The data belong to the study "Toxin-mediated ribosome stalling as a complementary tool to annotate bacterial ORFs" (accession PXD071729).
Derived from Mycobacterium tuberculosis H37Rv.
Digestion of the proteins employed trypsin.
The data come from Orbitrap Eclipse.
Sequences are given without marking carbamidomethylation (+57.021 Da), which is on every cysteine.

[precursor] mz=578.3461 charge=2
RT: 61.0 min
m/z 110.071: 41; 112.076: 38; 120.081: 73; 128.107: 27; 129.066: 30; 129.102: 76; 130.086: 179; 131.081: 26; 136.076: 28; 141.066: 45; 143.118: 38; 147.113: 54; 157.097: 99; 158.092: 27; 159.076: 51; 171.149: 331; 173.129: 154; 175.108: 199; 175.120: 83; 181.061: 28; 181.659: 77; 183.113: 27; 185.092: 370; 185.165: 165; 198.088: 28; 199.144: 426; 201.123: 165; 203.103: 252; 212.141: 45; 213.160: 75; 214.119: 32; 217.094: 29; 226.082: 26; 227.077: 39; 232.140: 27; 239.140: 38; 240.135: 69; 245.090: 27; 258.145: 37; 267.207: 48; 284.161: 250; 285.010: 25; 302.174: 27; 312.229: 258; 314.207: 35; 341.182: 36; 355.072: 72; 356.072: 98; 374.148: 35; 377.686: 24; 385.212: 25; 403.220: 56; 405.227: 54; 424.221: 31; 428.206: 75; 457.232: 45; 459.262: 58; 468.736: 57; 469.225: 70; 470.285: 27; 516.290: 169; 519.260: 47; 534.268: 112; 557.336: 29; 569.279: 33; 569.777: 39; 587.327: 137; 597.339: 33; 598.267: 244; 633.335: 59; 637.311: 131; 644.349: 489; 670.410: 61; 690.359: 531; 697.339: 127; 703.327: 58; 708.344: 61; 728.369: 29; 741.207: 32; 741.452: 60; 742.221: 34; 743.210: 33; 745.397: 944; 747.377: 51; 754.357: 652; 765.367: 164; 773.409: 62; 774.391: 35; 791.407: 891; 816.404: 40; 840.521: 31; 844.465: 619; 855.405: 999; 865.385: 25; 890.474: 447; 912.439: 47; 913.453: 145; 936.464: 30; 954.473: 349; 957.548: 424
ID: VVIVTGAGGGIGR 0.99
Molecular formula: C50H90N16O15 | Error: +0.4 ppm | Matched intensity: 30% | Cleavages seen: 8 of 12 | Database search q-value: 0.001 | Observed mass: 1154.678 Da
What each peak is:
158.092 y1-NH3
171.149 a2
175.120 y1
199.144 b2
232.140 y2
240.135 int(VTG-H2O)
258.145 int(VTG)
312.229 b3
314.207 int(IVT)
516.290 y6
587.327 y7
644.349 y8
728.369 y9-NH3
745.397 y9
844.465 y10
957.548 y11